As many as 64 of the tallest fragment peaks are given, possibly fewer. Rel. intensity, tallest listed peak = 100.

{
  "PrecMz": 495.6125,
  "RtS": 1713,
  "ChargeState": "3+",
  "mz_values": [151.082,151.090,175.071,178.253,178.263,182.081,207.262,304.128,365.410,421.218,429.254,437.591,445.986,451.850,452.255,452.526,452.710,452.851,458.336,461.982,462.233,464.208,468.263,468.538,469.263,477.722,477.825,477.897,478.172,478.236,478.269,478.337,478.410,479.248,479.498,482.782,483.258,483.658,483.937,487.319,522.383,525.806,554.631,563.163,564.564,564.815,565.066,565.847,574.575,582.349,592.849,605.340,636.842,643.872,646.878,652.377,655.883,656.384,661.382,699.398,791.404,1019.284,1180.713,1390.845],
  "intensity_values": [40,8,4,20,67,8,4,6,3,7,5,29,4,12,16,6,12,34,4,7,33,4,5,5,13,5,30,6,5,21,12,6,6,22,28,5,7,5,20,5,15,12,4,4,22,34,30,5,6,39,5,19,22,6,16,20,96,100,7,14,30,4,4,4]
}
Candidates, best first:
1. SSFLIKRNKQTY (confidence 0.99)
Explained intensity: 34%
Cleavages seen: 6 of 11
Taxon: Homo sapiens
Stretches of unproven order: K6-T11
Assigned peaks: [(182.08, "y1+"), (469.26, "y7++"), (525.81, "y8++"), (582.35, "y9++"), (655.88, "y10++"), (437.59, "y10+++"), (699.40, "y11++"), (175.07, "b2+"), (652.38, "b11++"), (646.88, "y10-H2O++"), (304.13, "b3-H2O+"), (592.85, "b10-H2O++"), (656.38, "y10++ iso1")]

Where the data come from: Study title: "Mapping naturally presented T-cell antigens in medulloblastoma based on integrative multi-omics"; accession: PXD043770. Material from Homo sapiens was analysed. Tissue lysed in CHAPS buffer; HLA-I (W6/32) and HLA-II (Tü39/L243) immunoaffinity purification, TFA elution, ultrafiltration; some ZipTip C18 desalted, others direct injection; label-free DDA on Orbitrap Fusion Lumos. Sample conditions: material: brain tumor tissue; clinical group: medulloblastoma; extract: HLA class I immunoprecipitation (W6/32). The workflow contained no protease digestion step. The spectra come from Orbitrap Fusion Lumos, and fragmentation was by CID.